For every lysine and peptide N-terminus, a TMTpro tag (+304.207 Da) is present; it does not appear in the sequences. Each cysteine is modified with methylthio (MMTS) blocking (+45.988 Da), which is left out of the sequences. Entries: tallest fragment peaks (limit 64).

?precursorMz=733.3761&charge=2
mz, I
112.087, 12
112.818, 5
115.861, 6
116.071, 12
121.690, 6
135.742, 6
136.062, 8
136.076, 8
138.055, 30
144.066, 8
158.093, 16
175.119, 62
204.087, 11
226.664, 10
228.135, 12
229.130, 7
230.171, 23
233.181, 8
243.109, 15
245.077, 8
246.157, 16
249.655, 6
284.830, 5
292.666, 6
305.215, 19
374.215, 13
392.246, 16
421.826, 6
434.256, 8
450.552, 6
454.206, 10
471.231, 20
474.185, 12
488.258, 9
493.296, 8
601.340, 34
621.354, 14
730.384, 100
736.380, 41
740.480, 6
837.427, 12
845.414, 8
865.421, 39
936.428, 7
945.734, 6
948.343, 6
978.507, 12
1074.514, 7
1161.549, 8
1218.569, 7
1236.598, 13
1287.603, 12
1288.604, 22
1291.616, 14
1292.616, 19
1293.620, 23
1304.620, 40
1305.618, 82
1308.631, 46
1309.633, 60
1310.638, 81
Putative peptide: STQDEINQAR [99%]
Modified residues: only the fixed ones | Chemical formula: C53[13C]7H101N17[15N]2O23 | Theoretical neutral mass: 1464.7493 Da | Precursor mass error: -8.0 ppm | Bond coverage: 9 of 9 | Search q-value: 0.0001 | Taxon: Homo sapiens | Order not fixed by the main ion series: none
Fragment annotation:
  112.087 Imm-R-NH3
  158.093 y1-NH3
  175.119 y1
  229.130 y2-NH3
  246.157 y2
  305.215 tag ion
  374.215 y3
  392.246 b1
  471.231 y4-NH3
  474.185 internal TQDE
  488.258 y4
  493.296 b2
  601.340 y5
  621.354 b3
  730.384 y6
  736.380 b4
  837.427 a5
  845.414 y7
  865.421 b5
  978.507 b6
  1074.514 y9

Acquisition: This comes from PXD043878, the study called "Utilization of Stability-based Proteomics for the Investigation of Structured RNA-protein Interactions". Sample origin: Homo sapiens. Sample details: strain: LNCaP; material: nuclear lysate. For digestion, trypsin was used. Acquisition: HCD on Orbitrap Exploris 480.